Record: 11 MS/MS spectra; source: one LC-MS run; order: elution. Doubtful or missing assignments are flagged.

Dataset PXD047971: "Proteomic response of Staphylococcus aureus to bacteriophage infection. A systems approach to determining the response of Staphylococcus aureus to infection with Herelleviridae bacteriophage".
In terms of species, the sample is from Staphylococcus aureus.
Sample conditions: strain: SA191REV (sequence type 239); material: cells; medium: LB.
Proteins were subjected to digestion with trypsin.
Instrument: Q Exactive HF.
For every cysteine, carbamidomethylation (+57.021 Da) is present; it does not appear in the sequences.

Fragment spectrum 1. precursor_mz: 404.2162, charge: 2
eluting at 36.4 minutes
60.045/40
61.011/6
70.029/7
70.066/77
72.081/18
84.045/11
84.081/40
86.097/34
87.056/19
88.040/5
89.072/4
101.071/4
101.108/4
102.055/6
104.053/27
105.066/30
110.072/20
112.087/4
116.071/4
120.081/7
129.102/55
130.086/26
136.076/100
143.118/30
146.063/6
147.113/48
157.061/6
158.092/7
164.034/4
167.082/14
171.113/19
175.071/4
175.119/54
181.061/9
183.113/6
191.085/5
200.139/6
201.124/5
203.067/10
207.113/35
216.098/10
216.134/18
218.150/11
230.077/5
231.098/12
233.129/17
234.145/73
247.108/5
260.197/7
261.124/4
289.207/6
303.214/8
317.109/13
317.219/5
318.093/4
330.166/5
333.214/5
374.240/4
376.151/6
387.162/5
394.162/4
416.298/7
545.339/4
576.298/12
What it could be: unidentified
Precursor neutral mass: 806.418 Da

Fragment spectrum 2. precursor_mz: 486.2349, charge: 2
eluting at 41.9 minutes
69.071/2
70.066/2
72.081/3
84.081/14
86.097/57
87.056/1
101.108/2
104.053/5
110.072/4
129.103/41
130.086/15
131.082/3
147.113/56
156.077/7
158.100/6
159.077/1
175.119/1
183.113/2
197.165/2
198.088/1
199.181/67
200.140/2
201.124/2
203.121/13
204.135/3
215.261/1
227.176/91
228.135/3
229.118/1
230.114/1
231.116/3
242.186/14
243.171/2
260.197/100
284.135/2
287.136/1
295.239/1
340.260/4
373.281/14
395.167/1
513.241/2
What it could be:
1. MVEVTQGAH, probability 0.35
Precursor neutral mass: 970.455 Da
Ion assignments: imm V at 72.081; imm M at 104.053; imm H at 110.072; y_1 at 156.077; y_4-NH3++ at 198.088; a_2 at 203.121; b_2 at 231.116; y_3 at 284.135; y_4-NH3 at 395.167; y_5 at 513.241

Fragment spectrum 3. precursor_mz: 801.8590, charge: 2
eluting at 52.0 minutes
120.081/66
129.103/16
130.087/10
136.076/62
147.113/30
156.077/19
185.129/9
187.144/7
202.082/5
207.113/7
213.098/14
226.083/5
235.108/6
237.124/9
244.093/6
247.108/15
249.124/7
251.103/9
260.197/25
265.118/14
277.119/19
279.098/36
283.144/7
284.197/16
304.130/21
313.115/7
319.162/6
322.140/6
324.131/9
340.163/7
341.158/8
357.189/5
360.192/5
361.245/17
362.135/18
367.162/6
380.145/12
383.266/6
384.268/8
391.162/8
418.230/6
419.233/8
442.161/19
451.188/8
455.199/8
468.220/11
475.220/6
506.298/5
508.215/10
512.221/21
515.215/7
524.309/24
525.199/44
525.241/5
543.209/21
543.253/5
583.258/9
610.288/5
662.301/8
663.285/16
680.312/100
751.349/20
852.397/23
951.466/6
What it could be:
1. SSFENSVTAPAGNQGH, probability 0.99
Molecular formula: C66H99N21O26; Intensity explained: 39%; Precursor neutral mass: 1601.703 Da; Order not fixed by the main ion series: S1-F3, E4-S6
Ion assignments: imm F at 120.081; y_1 at 156.077; y_2 at 213.098; b_3-H2O at 304.130; b_3 at 322.140; y_3-NH3 at 324.131; PAGN internal at 340.163; y_3 at 341.158; FEN internal at 391.162; y_4 at 455.199; PAGNQ internal at 468.220; y_5 at 512.221; PAGNQG internal at 525.241; y_6 at 583.258; y_7-NH3 at 663.285; y_7 at 680.312; y_8 at 751.349; y_9 at 852.397; y_10 at 951.466

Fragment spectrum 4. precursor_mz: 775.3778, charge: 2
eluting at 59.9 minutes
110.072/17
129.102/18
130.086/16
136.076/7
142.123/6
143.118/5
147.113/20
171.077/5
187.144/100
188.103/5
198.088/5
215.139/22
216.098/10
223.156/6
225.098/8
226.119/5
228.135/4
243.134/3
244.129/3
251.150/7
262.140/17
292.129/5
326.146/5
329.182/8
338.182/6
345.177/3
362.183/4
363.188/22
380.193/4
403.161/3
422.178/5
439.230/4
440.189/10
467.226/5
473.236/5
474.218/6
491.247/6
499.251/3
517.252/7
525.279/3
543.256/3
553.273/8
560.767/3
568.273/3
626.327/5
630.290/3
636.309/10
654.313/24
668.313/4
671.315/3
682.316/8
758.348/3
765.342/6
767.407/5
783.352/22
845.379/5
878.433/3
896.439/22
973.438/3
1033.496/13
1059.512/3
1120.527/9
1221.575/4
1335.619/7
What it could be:
1. TINTSHIEYQTDK, probability 0.99
Molecular formula: C66H104N18O25; Intensity explained: 82%; Precursor neutral mass: 1548.741 Da; Order not fixed by the main ion series: T1-I2, H6-I7
Ion assignments: imm H at 110.072; y_1-H2O at 129.102; y_1-NH3 at 130.086; imm Y at 136.076; y_1 at 147.113; a_2 at 187.144; NT-CO internal at 188.103; NT-H2O internal at 198.088; b_2 at 215.139; NT internal at 216.098; HI-CO internal at 223.156; SH internal at 225.098; IN internal at 228.135; IE internal at 243.134; y_2-H2O at 244.129; HI internal at 251.150; y_2 at 262.140; YQ internal at 292.129; TSH internal at 326.146; b_3 at 329.182; SHI internal at 338.182; y_3-H2O at 345.177; HIE-H2O internal at 362.183; y_3 at 363.188; HIE internal at 380.193; TSHI internal at 439.230; NTSH internal at 440.189; SHIE internal at 467.226; y_4-H2O at 473.236; y_4-NH3 at 474.218; y_4 at 491.247; b_5-H2O at 499.251; HIEY internal at 543.256; y_9++ at 560.767; b_6-H2O at 636.309; y_11++ at 668.313; y_6-H2O at 765.342; b_7 at 767.407; y_6 at 783.352; b_8-H2O at 878.433; b_8 at 896.439; y_8 at 1033.496; b_9 at 1059.512; y_9 at 1120.527; y_10 at 1221.575; y_11 at 1335.619

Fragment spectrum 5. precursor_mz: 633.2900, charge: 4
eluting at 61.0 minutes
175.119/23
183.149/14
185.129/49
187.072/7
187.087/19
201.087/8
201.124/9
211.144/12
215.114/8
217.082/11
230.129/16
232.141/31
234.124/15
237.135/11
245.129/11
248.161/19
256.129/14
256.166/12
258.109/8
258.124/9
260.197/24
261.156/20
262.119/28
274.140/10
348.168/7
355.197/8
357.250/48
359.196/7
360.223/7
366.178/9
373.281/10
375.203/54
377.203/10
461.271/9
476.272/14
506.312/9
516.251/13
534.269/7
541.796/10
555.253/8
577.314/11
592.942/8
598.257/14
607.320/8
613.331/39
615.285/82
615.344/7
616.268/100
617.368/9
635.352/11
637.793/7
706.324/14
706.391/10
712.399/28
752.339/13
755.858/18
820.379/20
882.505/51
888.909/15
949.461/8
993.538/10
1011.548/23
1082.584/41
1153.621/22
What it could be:
1. AWQGFYHEVHNEPERDEVMR at M+1, probability 0.90
Molecular formula: C111H157N33O34S; Intensity explained: 20%; Precursor neutral mass: 2529.131 Da (M+1 peak); Order not fixed by the main ion series: Q3-Y6, N11-E12, P13-D16, E17-M19
Ion assignments: y_1 at 175.119; a_2 at 230.129; b_2 at 258.124; y_8++ at 516.251; y_4 at 534.269; y_14+++ at 592.942; y_19++++ at 615.285; y_10++ at 637.793; y_11++ at 706.324; y_12++ at 755.858; y_13++ at 820.379; y_14++ at 888.909

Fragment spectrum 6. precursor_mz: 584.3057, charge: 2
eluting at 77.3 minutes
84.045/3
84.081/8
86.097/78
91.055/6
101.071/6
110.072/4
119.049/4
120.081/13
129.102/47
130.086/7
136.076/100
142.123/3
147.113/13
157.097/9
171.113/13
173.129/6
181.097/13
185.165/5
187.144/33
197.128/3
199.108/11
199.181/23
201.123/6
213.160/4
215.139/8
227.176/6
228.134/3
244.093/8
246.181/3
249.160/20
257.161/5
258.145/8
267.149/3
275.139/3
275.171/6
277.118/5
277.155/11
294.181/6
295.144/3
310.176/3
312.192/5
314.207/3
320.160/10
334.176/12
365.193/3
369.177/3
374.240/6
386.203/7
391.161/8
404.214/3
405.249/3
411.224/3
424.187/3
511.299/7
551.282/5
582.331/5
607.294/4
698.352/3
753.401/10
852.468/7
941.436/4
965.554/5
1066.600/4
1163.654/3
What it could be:
1. ILNEFFEQK, probability 0.95
Molecular formula: C55H82N12O16; Intensity explained: 40%; Precursor neutral mass: 1166.597 Da; Order not fixed by the main ion series: N3-E4
Ion assignments: imm E-H2O at 84.045; imm K-NH3 at 84.081; imm L/I at 86.097; imm Q at 101.071; imm F at 120.081; y_1-H2O at 129.102; y_1-NH3 at 130.086; y_1 at 147.113; a_2 at 199.181; b_2 at 227.176; y_2-H2O at 257.161; y_2-NH3 at 258.145; y_2 at 275.171; y_3-H2O at 386.203; NEF internal at 391.161; y_3 at 404.214; EFF internal at 424.187; y_4 at 551.282; y_5 at 698.352; y_7 at 941.436

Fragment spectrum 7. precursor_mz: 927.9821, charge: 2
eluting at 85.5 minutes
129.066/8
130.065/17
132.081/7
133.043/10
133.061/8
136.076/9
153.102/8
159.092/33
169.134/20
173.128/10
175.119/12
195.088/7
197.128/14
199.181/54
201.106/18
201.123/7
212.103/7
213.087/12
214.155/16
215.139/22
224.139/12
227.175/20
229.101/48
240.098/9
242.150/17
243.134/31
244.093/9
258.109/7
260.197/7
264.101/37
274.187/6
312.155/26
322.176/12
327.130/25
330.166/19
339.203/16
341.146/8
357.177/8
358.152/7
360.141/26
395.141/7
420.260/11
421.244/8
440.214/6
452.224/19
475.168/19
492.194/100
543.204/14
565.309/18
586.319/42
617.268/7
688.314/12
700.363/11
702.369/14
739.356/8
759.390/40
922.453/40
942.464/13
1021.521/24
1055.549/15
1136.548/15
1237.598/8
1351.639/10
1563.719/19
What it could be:
1. IESIENIINQNPNDLK at M+1, probability 0.75
2. IESIEN[+0.9840]IINQNPNDLK, probability 0.10
The 1 Da shift has two readings: isotope or deamidation.
Precursor neutral mass: 1853.950 Da (M+1 peak)
Ion assignments, assuming the first: a_2 at 215.139; b_2 at 243.134; y_2 at 260.197; b_3-H2O at 312.155; b_3 at 330.166; y_5 at 586.319; y_6 at 700.363; y_8 at 942.464; y_9 at 1055.549

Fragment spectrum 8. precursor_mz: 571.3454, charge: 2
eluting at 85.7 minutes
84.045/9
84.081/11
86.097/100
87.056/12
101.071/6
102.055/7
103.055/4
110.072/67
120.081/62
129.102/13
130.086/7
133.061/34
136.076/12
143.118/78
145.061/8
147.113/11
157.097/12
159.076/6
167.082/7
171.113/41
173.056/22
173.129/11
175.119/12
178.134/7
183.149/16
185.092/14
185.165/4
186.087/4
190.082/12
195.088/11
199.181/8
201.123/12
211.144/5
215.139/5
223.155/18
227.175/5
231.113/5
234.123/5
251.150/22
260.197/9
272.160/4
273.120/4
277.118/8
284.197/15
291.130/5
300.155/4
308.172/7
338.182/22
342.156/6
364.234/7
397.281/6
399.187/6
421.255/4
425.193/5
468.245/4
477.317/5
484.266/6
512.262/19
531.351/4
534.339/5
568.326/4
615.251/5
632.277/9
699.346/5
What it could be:
1. PSVDVITGIIK, probability 0.70
Precursor neutral mass: 1140.676 Da
Ion assignments: imm K-NH3 at 84.081; imm L/I at 86.097; y_1-H2O at 129.102; y_1-NH3 at 130.086; y_1 at 147.113; a_2 at 157.097; b_2-H2O at 167.082; b_2 at 185.092; y_2 at 260.197; b_4 at 399.187; y_8-NH3++ at 421.255; y_5 at 531.351

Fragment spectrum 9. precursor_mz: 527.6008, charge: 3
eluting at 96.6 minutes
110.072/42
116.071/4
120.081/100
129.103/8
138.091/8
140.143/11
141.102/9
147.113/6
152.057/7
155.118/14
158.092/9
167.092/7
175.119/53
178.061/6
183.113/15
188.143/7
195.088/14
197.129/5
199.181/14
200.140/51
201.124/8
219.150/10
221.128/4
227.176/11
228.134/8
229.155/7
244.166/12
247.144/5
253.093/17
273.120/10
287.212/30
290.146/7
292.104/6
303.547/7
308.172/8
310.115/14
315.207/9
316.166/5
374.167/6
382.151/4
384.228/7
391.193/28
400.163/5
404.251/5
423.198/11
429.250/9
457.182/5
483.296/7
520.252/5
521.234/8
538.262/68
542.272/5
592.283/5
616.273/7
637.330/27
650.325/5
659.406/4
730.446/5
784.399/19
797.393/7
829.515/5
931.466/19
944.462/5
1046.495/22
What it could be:
1. NLLGHDFFVFTDR, probability 0.99
Molecular formula: C74H105N19O20; Intensity explained: 72%; Precursor neutral mass: 1579.781 Da; Order not fixed by the main ion series: N1-L2, L3-G4
Ion assignments: imm H at 110.072; imm F at 120.081; y_1-NH3 at 158.092; GH-CO internal at 167.092; y_1 at 175.119; GH internal at 195.088; LL-CO internal at 199.181; a_2 at 200.140; FV-CO internal at 219.150; LL internal at 227.176; b_2 at 228.134; FV internal at 247.144; HD internal at 253.093; y_2-NH3 at 273.120; y_2 at 290.146; LGH internal at 308.172; GHD internal at 310.115; y_3-NH3 at 374.167; y_3 at 391.193; HDF internal at 400.163; LGHD internal at 423.198; GHDF internal at 457.182; y_4-H2O at 520.252; y_4-NH3 at 521.234; y_4 at 538.262; y_9++ at 592.283; y_5 at 637.330; b_6 at 650.325; y_6 at 784.399; b_7 at 797.393; y_7 at 931.466; b_8 at 944.462; y_8 at 1046.495

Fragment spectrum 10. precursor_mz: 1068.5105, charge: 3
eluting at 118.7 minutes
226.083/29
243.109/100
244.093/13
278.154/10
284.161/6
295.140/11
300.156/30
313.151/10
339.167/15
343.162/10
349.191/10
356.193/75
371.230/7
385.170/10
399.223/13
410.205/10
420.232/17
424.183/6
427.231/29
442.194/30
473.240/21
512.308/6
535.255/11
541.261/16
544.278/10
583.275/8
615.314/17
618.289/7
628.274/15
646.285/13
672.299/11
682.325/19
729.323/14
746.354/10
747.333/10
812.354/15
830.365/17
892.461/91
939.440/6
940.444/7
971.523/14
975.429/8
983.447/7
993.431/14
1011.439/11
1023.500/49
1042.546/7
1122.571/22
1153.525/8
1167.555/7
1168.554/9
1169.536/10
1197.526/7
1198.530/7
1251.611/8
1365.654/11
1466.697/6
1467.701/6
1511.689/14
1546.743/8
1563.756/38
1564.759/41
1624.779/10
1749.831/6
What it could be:
1. NQLAP[+15.9949]GTEGGFTTYWPTNEVMPIFDAAMK at M+1, probability 0.80
2. NQLAPGTEGGFTTYW[+15.9949]PTNEVMPIFDAAMK at M+1, probability 0.10
Same sequence; the site is what is uncertain.
Precursor neutral mass: 3202.510 Da (M+1 peak)
Ion assignments, assuming the first: b_2-NH3 at 226.083; b_2 at 243.109; NE internal at 244.093; y_2 at 278.154; PTN-H2O internal at 295.140; PTN internal at 313.151; b_3-NH3 at 339.167; NEV internal at 343.162; y_3 at 349.191; b_3 at 356.193; b_4-NH3 at 410.205; y_4 at 420.232; b_4 at 427.231; PTNE internal at 442.194; PIFD internal at 473.240; y_5 at 535.255; PTNEV internal at 541.261; PIFDA internal at 544.278; PIFDAA internal at 615.314; PTNEVM internal at 672.299; y_6 at 682.325; y_8 at 892.461; y_9 at 1023.500; y_10 at 1122.571; y_11 at 1251.611; y_12 at 1365.654; y_13 at 1466.697; y_13 isotope at 1467.701; y_14-NH3 at 1546.743; y_14 at 1563.756; y_14 isotope at 1564.759; y_15 at 1749.831

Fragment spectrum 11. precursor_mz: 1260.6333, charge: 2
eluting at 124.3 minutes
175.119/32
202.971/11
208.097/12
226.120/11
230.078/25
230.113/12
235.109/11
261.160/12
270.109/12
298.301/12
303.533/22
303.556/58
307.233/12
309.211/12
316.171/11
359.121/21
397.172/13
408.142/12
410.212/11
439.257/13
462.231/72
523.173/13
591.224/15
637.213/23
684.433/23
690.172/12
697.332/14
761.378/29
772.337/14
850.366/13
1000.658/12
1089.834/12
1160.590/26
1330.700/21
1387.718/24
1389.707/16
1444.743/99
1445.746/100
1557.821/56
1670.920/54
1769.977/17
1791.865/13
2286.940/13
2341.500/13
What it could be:
1. NDEYDLVIIGGGITGAGIALDASER at M+1, probability 0.99
Molecular formula: C108H175N29O40; Intensity explained: 60%; Precursor neutral mass: 2519.252 Da (M+1 peak); Order not fixed by the main ion series: N1-D2, Y4-D5, G12-I13, T14-I18, A19-D21, A22-E24
Ion assignments: y_1 at 175.119; b_2 at 230.078; TGA internal at 230.113; b_3 at 359.121; DEY internal at 408.142; y_4 at 462.231; b_5 at 637.213; y_7 at 761.378; y_12 at 1160.590; y_14 at 1330.700; y_15 at 1387.718; y_16 at 1444.743; y_16 isotope at 1445.746; y_17 at 1557.821; y_18 at 1670.920; y_19 at 1769.977